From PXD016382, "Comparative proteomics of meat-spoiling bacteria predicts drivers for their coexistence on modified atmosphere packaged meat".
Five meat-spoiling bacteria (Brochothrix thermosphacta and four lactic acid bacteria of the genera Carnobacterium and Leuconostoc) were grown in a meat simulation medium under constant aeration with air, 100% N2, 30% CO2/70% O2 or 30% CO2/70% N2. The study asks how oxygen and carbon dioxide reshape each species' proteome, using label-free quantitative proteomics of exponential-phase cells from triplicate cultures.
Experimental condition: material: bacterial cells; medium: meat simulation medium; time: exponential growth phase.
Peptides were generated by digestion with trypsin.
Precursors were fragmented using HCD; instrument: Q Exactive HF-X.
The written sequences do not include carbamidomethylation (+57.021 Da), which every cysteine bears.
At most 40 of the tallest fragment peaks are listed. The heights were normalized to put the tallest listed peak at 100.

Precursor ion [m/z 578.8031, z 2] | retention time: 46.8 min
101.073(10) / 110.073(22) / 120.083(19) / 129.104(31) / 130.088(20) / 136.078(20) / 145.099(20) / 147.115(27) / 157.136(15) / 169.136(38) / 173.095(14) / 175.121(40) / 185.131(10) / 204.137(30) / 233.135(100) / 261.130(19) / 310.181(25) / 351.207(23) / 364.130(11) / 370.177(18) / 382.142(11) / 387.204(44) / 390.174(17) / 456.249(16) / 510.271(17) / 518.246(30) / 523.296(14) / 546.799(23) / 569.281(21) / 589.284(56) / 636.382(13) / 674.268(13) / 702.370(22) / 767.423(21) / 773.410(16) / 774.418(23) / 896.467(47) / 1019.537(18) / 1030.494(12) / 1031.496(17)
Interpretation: M(+15.99)IEMLNVYK, fairly confident, 90%
Formula: C51H85N11O15S2; Cleavages seen: 6 of 8; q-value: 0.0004; Source protein: Cell division ATP-binding protein FtsE (ftsE, A0A2R7ZY26); Observed mass: 1155.592 Da; Order not fixed by the main ion series: M1-I2, N6-V7
Assignments:
101.073(10) unassigned / 110.073(22) unassigned / 120.083(19) unassigned / 129.104(31) y1-H2O / 130.088(20) y1-NH3 / 136.078(20) Y immonium / 145.099(20) unassigned / 147.115(27) y1 / 157.136(15) unassigned / 169.136(38) unassigned / 173.095(14) unassigned / 175.121(40) unassigned / 185.131(10) unassigned / 204.137(30) unassigned / 233.135(100) a2 / 261.130(19) b2 / 310.181(25) y2 / 351.207(23) unassigned / 364.130(11) unassigned / 370.177(18) unassigned / 382.142(11) unassigned / 387.204(44) unassigned / 390.174(17) b3 / 456.249(16) unassigned / 510.271(17) unassigned / 518.246(30) unassigned / 523.296(14) y4 / 546.799(23) prec-CH4SO++ / 569.281(21) unassigned / 589.284(56) unassigned / 636.382(13) y5 / 674.268(13) unassigned / 702.370(22) unassigned / 767.423(21) y6 / 773.410(16) unassigned / 774.418(23) unassigned / 896.467(47) y7 / 1019.537(18) unassigned / 1030.494(12) unassigned / 1031.496(17) unassigned
Likely co-fragmented peptide: TAQFHCTLALAMPDR, charge 3, m/z 577.96; its peaks: 173.095 b2, 175.121 y1, 387.204 y3, 518.246 y4, 589.284 y5, 702.370 y6, 773.410 y7, 1030.494 b9